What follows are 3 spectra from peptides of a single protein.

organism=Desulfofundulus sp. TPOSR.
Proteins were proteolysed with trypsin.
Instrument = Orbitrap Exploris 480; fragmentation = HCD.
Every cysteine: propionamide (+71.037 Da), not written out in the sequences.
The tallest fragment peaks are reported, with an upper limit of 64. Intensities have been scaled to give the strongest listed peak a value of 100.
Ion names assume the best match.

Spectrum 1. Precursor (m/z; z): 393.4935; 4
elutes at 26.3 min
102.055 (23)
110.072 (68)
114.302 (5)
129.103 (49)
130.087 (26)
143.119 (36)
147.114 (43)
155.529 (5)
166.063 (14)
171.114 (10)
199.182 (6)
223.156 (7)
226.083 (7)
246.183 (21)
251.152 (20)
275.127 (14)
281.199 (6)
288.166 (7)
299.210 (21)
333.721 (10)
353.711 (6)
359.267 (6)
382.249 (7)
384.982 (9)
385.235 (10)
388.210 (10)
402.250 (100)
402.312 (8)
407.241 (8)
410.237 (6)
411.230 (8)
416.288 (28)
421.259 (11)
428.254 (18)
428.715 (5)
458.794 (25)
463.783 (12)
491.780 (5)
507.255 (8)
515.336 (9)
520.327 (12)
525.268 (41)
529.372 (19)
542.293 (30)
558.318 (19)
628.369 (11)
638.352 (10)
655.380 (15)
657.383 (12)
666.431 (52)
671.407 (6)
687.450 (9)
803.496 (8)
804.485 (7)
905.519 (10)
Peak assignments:
- 102.055: Imm-E
- 110.072: Imm-H
- 129.103: y1-H2O
- 130.087: y1-NH3
- 143.119: GI-CO internal
- 147.114: y1
- 171.114: GI internal
- 223.156: IH-CO internal
- 246.183: y2
- 251.152: IH internal
- 275.127: HH internal
- 281.199: b3-H2O
- 299.210: b3
- 333.721: y6++
- 359.267: y3
- 388.210: IHH internal
- 402.250: y7++
- 410.237: b4-H2O
- 411.230: b4-NH3
- 416.288: y4
- 421.259: HIGI internal
- 428.254: b4
- 458.794: y8++
- 515.336: y9++
- 525.268: b5-NH3
- 529.372: y5
- 542.293: b5
- 628.369: y11-NH3++
- 638.352: b6-NH3
- 655.380: b6
- 666.431: y6
- 803.496: y7
- 905.519: b8
Possible sequences:
1) KGIENLIHHIGIVK | near certain, 99%

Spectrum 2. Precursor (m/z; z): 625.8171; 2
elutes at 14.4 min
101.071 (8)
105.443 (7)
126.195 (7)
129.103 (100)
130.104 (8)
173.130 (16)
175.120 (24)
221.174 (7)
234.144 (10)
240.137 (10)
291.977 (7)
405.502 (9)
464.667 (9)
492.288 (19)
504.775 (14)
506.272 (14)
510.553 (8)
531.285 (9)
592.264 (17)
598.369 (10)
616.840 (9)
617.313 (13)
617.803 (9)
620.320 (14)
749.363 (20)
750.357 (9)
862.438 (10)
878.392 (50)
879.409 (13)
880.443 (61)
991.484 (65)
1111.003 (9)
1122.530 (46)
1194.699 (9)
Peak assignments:
- 175.120: y1
- 506.272: y4
- 620.320: y5
- 749.363: y6
- 878.392: y7
- 991.484: y8
- 1122.530: y9
Possible sequences:
1) KMIEENPAYR | near certain, 99%

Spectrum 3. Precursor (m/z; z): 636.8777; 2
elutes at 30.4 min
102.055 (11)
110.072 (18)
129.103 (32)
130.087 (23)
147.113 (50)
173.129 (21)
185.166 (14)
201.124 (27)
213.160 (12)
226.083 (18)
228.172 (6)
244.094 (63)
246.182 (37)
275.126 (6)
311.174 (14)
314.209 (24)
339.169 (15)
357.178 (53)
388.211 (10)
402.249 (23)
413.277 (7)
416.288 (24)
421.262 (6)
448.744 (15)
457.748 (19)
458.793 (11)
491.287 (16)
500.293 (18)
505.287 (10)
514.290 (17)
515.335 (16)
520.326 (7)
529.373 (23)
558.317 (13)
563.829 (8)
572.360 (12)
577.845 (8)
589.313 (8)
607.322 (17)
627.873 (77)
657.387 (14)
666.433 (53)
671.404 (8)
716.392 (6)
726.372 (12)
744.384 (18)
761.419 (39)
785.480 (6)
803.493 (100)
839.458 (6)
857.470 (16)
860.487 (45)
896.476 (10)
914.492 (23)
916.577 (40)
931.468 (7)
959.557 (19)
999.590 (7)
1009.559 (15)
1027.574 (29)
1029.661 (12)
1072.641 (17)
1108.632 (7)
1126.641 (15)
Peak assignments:
- 102.055: a1
- 110.072: Imm-H
- 129.103: y1-H2O
- 130.087: y1-NH3
- 147.113: y1
- 185.166: IV-CO internal
- 213.160: IV internal
- 226.083: b2-H2O
- 228.172: y2-H2O
- 244.094: b2
- 246.182: y2
- 275.126: HH internal
- 339.169: b3-H2O
- 357.178: b3
- 388.211: IHH internal
- 402.249: y7++
- 416.288: y4
- 448.744: b8-H2O++
- 457.748: b8++
- 458.793: y8++
- 505.287: b9-H2O++
- 514.290: b9++
- 515.335: y9++
- 529.373: y5
- 563.829: b10++
- 572.360: y10++
- 589.313: b5-H2O
- 607.322: b5
- 627.873: p-H2O++
- 666.433: y6
- 716.392: a6
- 726.372: b6-H2O
- 744.384: b6
- 803.493: y7
- 839.458: b7-H2O
- 857.470: b7
- 896.476: b8-H2O
- 914.492: b8
- 916.577: y8
- 1009.559: b9-H2O
- 1027.574: b9
- 1029.661: y9
- 1108.632: b10-H2O
- 1126.641: b10
Possible sequences:
1) ENLIHHIGIVK | near certain, 99%

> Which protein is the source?
Formate--tetrahydrofolate ligase (fhs, A0A1M6DXT7, Desulfofundulus thermosubterraneus).

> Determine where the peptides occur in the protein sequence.
KGIENLIHHIGIVK (384-397), ENLIHHIGIVK (387-397), KMIEENPAYR (500-509).

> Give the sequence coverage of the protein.
24 of 586 residues, which is 4%.